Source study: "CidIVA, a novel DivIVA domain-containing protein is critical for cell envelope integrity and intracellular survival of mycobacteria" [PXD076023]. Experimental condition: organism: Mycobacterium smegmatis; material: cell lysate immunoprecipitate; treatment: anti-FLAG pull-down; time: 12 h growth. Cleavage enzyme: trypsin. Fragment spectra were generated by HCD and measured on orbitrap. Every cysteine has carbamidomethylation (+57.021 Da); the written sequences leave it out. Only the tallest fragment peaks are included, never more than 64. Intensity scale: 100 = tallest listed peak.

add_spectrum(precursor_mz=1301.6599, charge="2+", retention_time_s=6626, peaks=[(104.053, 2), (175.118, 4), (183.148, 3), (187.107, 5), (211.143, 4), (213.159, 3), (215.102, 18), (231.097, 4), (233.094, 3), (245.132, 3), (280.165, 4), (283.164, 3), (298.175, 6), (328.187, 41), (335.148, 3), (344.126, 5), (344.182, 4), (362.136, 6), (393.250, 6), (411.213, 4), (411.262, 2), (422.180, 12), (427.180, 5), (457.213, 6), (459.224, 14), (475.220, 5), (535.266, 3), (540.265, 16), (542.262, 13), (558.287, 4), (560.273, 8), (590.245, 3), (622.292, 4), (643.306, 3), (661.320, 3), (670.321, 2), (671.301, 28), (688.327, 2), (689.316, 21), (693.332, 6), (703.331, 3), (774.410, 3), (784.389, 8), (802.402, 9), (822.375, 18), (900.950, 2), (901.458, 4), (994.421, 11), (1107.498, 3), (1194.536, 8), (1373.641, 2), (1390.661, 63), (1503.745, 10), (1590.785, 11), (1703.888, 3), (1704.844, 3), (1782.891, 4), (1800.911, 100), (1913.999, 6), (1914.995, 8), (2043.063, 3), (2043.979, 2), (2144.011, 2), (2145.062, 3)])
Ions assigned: no assignments
Leading candidate: no reliable match